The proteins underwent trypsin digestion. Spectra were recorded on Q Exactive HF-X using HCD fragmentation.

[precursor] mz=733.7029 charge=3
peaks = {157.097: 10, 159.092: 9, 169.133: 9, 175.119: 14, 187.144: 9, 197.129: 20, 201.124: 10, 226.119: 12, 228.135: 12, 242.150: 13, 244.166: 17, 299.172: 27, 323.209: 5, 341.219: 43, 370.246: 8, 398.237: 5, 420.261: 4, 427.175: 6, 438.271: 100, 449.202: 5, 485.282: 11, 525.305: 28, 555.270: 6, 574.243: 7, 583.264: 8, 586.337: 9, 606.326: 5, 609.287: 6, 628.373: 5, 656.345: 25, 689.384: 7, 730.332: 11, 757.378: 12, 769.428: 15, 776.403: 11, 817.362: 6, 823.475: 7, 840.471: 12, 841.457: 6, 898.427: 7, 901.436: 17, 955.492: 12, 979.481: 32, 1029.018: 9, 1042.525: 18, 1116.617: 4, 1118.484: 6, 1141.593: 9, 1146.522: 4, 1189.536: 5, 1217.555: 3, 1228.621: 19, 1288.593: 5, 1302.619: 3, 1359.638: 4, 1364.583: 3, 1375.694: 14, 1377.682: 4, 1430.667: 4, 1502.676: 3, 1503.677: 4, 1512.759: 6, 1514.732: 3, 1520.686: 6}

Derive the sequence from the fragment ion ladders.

The precursor appears at m/z 733.7029 with charge 3+; its neutral mass is 2198.087 Da.

y series, read from the C-terminus, beginning at water plus a proton (19.018):
y2 244.166: +225.148 = a gap that fits K + P (order open)
y3 341.219: +97.053 = P
y4 438.271: +97.052 = P
y5 525.305: +87.034 = S
y6 656.345: +131.040 = M
y7 769.428: +113.083 = L/I
y8 840.471: +71.043 = A
y9 955.492: +115.021 = D
y10 1042.525: +87.033 = S
y11 1141.593: +99.068 = V
y12 1228.621: +87.028 = S
y13 1375.694: +147.073 = F
y14 1512.759: +137.065 = H
Between the last y ion and the whole peptide (MH+): 686.34 = residues left unassigned

For the b series, read from the N-terminus and start from a proton (1.007):
b(n) 242.150: +241.143 = a gap that fits L/I + Q (order open)
b(n) 299.172: +57.022 = G
b(n) 398.237: +99.065 = V
b(n) 1359.638: +961.401 = residues left unassigned
b(n) 1430.667: +71.029 = A

From b 398.237, y 1512.759 and the neutral mass: 289.11 = a gap that fits C + W (order open)

From these steps alone: {241.143}GV{289.11}HFSVSDALMSPP{225.148}. Leu and Ile weigh the same, so both are written L.

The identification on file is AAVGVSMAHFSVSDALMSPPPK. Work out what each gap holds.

The gap of 241.143 is AAV, calculated 241.143.
The gap of 289.11 is SMA, calculated 289.110.
The gap of 225.148 is PK, calculated 225.148.
The peptide's calculated mass is 2198.086 Da.

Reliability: 0.99
Labelled peaks: 157.10 = VG internal, 228.14 = AVG internal, 242.15 = b3, 244.17 = y2, 299.17 = b4, 323.21 = y3-H2O, 341.22 = y3, 370.25 = a5, 398.24 = b5, 420.26 = y4-H2O, 427.18 = SMAH internal, 438.27 = y4, 525.31 = y5, 656.35 = y6, 769.43 = y7, 840.47 = y8, 901.44 = y17++, 955.49 = y9, 979.48 = y19++, 1029.02 = y20++, 1042.53 = y10, 1141.59 = y11, 1228.62 = y12, 1359.64 = b14, 1375.69 = y13, 1430.67 = b15, 1512.76 = y14